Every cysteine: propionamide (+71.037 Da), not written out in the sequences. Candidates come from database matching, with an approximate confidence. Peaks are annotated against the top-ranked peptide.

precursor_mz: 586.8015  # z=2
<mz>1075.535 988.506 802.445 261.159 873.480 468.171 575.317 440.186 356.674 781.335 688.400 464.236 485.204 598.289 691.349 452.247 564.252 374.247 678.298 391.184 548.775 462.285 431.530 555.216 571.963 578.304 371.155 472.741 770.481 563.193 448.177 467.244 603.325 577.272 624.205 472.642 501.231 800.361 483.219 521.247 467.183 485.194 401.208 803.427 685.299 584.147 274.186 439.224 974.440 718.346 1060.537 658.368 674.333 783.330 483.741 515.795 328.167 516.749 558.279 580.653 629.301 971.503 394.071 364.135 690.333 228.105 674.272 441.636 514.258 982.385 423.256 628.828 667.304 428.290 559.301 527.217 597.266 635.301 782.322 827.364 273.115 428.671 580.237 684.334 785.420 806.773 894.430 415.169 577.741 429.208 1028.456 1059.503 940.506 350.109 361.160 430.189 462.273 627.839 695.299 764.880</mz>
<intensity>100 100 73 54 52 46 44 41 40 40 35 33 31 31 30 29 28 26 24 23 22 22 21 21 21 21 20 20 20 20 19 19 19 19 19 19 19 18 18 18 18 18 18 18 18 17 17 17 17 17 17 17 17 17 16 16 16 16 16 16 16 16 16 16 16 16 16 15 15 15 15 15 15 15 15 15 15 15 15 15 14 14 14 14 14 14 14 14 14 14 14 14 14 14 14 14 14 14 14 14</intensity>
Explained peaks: y2 +NK = 261.159, y3 +I = 374.247, y5 +NS = 575.317, y6 +L = 688.400, y7 +N = 802.445, y8 +A = 873.480, y9 +D = 988.506, y10 +S = 1075.535, b4 = 371.155, b5 +N = 485.194, b6 +L = 598.289, y5-NH3 = 558.279, y7-NH3 = 785.420, b5-H2O = 467.183, b5-NH3 = 468.171, b7-NH3 = 695.299, b8-H2O = 781.335, b8-NH3 = 782.322, b9-H2O = 894.430, internal-NLNS = 429.208
Sequences that fit:
* PSDANLNSINK (confident, 99%)
Molecular formula: C48H81N15O19
Monoisotopic mass: 1171.5833 Da
Share of listed intensity explained: 34%
Bonds covered: 8 of 10
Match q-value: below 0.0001
Source protein: Protein phosphatase 3 catalytic subunit alpha (PPP3CA, Q08209)
Residues: 491-501
Peptide ends: one end was not made by the enzyme
Order not shown by the fragments: N7-S8, N10-K11

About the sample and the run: Species sampled: Homo sapiens. Experimental condition: material: cerebral cortex; clinical group: Alzheimer disease; extract: sarkosyl-insoluble fraction. Protein cleavage by trypsin. Instrument: timsTOF Pro.